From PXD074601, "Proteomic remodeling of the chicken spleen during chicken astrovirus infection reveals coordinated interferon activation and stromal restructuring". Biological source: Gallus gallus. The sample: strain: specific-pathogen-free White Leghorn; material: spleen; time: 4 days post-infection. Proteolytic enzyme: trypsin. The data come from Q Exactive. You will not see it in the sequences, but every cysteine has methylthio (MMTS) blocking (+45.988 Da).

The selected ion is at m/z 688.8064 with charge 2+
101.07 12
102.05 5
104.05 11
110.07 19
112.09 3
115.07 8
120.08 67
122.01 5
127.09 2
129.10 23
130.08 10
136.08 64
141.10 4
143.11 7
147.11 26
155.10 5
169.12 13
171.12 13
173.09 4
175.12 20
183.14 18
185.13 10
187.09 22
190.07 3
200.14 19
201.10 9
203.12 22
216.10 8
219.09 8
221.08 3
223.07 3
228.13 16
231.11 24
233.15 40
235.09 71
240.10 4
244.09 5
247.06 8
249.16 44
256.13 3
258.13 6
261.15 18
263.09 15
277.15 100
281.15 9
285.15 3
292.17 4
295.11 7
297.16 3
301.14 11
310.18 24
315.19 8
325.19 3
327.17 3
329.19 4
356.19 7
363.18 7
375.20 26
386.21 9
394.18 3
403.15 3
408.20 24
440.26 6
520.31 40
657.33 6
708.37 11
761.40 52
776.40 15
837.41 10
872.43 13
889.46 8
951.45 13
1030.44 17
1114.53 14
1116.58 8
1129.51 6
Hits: {"CIYNEGMPIYK": 0.99}
Precursor mass error: +0.6 ppm
Share of listed intensity explained: 27%
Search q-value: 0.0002
Protein match: DnaJ homolog subfamily A member 1 (DNAJA4, A0A8V1A4B0)
Protein positions: 303-313
Organism: Gallus gallus
Peak annotations: 147.11 (y1), 310.18 (y2), 520.31 (y4), 708.37 (y6), 837.41 (y7), 951.45 (y8), 1114.53 (y9), 263.09 (b2), 130.08 (y1-NH3), 292.17 (y2-H2O), 122.01 (a1), 235.09 (a2), 104.05 (imm(M)), 136.08 (imm(Y))